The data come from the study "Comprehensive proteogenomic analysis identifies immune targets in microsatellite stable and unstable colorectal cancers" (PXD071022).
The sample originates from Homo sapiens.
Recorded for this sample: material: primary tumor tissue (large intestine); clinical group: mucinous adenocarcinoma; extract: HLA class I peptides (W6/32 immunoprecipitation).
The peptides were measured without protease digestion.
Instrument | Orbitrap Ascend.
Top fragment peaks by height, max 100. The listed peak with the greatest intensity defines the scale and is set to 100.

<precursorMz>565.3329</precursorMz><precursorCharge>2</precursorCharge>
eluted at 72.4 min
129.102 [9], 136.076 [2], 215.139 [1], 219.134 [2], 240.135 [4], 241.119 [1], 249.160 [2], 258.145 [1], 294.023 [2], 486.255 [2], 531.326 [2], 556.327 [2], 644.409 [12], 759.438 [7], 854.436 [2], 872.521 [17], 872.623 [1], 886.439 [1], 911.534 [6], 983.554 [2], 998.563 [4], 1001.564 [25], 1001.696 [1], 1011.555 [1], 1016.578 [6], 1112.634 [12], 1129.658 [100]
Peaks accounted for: y2 +SI 219.134 | y5 +RGV 531.326 | y6 +L 644.409 | y7 +D 759.438 | y8 +L 872.521 | y9 +E 1001.564 | b2 +KE 258.145 | b4 +LD 486.255 | b8 911.534 | b9 +S 998.563 | y9-H2O 983.554 | b2-H2O 240.135 | b2-NH3 241.119 | p-H2O^2 556.327 | p 1129.658
Match: KELDLRGVSI
Confidence: 99%
Competing matches: none
Modified residues: none
Monoisotopic mass: 1128.6503 Da
Precursor error: +0.9 ppm
Bond coverage: 7 of 9
Protein's organism: Homo sapiens
Stretches of unproven order: R6-V8